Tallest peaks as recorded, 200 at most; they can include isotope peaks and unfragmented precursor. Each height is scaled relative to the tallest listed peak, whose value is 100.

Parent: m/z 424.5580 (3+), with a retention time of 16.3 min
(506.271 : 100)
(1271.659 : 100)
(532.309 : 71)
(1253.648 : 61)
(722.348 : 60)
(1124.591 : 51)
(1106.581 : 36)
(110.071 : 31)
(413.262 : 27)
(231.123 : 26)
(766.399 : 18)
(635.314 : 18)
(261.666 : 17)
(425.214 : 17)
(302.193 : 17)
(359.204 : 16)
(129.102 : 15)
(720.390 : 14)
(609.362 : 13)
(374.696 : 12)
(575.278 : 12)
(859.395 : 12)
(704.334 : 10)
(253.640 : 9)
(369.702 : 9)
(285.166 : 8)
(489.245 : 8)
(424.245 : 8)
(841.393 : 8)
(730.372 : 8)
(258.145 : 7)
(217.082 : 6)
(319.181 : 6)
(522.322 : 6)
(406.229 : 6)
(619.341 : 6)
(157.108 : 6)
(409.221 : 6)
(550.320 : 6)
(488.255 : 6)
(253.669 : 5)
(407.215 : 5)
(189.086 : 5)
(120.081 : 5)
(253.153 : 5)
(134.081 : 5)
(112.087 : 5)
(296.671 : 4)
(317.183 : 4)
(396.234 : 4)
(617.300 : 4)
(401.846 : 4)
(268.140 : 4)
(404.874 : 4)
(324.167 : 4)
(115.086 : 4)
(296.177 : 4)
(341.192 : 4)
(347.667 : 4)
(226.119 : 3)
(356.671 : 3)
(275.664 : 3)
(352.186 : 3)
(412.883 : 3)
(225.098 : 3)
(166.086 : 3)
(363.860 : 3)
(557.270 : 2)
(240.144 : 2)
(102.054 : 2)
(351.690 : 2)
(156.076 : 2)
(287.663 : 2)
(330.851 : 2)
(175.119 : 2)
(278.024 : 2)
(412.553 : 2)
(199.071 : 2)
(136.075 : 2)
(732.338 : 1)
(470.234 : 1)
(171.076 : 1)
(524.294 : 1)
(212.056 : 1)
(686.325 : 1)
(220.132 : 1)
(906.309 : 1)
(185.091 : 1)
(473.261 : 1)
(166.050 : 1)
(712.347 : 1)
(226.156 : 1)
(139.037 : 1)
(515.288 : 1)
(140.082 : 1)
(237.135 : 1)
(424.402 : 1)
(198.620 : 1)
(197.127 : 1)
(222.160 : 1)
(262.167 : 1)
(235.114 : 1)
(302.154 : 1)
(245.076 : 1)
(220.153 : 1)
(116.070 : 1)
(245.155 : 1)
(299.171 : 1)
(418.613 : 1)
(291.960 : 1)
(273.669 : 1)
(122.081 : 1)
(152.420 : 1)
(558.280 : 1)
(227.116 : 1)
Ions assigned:
* 166.09 = y1
* 409.22 = y3
* 506.27 = y4
* 253.64 = y4^2
* 635.31 = y5
* 722.35 = y6
* 859.40 = y7
* 285.17 = b2
* 413.26 = b3
* 550.32 = b4
* 275.66 = b4^2
* 319.18 = b5^2
* 766.40 = b6
* 1106.58 = b9
* 488.26 = y4-18
* 489.25 = y4-17
* 617.30 = y5-18
* 704.33 = y6-18
* 841.39 = y7-18
* 268.14 = b2-17
* 134.08 = b2-18^2
* 396.23 = b3-17
* 198.62 = b3-17^2
* 532.31 = b4-18
* 619.34 = b5-18
* 374.70 = b6-18^2
* 522.32 = a4
* 1271.66 = p
* 185.09 = int(PS)
* 189.09 = int(SE-28)
* 199.07 = int(SE-18)
* 217.08 = int(SE)
* 225.10 = int(HS)
* 341.19 = int(PSR)
* 470.23 = int(EPSR)
* 102.05 = E immonium
* 110.07 = H immonium
* 112.09 = R-17 immonium
* 120.08 = F immonium
Ranking:
1. RQKHSEPSRF, probability 99%
Modified residues: none | Monoisotopic mass: 1270.6531 Da | Error: -0.7 ppm | Share of listed intensity explained: 60% | Backbone bonds with an ion: 7 of 9 | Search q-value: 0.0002 | Taxon: Homo sapiens | Neutral mass: 1270.652 Da | Order taken from the database: R1-Q2, S8-R9

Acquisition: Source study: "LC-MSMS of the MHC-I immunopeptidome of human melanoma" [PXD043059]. The sample comes from Homo sapiens. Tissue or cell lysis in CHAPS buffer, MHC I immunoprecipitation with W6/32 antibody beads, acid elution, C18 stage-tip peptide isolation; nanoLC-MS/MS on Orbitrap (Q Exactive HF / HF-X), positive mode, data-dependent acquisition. Recorded for this sample: extract: MHC class I immunoprecipitated peptides. Digestion: none; peptides measured without protease treatment.